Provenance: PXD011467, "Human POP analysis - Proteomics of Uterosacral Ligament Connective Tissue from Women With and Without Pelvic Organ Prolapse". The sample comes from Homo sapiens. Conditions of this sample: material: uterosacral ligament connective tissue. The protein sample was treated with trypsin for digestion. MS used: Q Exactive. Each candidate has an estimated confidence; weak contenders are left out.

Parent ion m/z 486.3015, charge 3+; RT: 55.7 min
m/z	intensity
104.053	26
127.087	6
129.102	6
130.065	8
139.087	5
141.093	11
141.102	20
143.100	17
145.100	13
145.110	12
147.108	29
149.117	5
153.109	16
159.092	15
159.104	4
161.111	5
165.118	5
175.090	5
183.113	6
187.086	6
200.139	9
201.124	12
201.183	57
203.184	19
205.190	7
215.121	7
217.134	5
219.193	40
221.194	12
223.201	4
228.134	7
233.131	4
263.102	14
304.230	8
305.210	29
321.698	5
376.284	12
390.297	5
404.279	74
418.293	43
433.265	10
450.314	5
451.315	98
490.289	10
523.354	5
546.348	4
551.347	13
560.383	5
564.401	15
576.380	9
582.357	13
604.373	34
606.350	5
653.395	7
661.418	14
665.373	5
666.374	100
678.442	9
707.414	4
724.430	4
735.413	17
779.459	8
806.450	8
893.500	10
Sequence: [+304.2054]-VFDINLK[+304.2054]
Conf.: very high, 99%
Modifications: an iTRAQ 8-plex tag on the N-terminus and an iTRAQ 8-plex tag on K7
Elemental formula: C54[13C]14H113N15[15N]2O17
Precursor error: -5.8 ppm
Bond coverage: 6 of 6
Species: Homo sapiens
Observed mass: 1455.883 Da
Explained peaks:
305.21 cleaved tag
376.28 a1+
404.28 b1+
451.32 y1+
523.35 a2+
551.35 b2+
564.40 y2+
661.42 y3-NH3+
666.37 b3+
678.44 y3+
779.46 b4+
893.50 b5+